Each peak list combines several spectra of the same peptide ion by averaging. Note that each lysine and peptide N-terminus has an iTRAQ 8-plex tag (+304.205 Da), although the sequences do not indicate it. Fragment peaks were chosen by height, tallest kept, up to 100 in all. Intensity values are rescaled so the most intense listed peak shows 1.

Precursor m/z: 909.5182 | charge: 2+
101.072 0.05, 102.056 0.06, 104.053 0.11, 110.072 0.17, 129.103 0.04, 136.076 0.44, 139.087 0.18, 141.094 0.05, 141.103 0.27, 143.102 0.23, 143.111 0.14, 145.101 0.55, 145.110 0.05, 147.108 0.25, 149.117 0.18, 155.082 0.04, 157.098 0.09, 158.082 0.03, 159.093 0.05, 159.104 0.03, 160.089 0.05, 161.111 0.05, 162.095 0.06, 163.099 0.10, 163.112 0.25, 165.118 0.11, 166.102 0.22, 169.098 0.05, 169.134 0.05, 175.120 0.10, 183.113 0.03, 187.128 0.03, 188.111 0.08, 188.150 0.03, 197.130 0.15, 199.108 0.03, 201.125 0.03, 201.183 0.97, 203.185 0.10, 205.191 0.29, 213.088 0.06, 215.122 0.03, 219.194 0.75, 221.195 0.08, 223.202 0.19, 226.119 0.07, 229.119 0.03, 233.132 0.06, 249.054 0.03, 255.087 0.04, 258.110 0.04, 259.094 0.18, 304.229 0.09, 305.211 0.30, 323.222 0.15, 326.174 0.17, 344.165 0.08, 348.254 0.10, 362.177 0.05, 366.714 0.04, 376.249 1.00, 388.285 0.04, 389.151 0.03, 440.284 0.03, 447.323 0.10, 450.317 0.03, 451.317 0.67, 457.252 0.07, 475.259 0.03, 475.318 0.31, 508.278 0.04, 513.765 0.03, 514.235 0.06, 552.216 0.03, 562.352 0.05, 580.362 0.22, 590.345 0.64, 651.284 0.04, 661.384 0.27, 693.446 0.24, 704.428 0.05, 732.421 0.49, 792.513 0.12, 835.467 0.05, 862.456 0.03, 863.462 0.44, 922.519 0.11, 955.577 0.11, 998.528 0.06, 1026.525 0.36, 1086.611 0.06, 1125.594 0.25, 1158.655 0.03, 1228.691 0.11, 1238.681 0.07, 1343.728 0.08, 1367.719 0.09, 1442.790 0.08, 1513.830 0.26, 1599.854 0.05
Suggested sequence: AVDAAMYVLEK, probability 99%
Formula: C68[13C]14H136N18[15N]2O23S | Intensity explained: 46% | Cleavages seen: 10 of 10 | Source protein: Glyoxylate carboligase (gcl, P0AEP7) | Location: 6-16 | Residues whose order the peaks leave open: none
Fragment matches: imm E at 102.056, imm M at 104.053, imm Y at 136.076, DAA internal at 258.110, tag ion at 305.211, a1 at 348.254, b1 at 376.249, DAAM internal at 389.151, a2 at 447.323, y1 at 451.317, b2 at 475.318, a3 at 562.352, y2 at 580.362, b3 at 590.345, b4 at 661.384, y3 at 693.446, a5 at 704.428, b5 at 732.421, y4 at 792.513, a6 at 835.467, b6 at 863.462, y5 at 955.577, a7 at 998.528, b7 at 1026.525, y6 at 1086.611, b8 at 1125.594, y8 at 1228.691, b9 at 1238.681, y9 at 1343.728, b10 at 1367.719, y10 at 1442.790

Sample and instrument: The biological source of the sample is Escherichia coli. Fragmentation by HCD.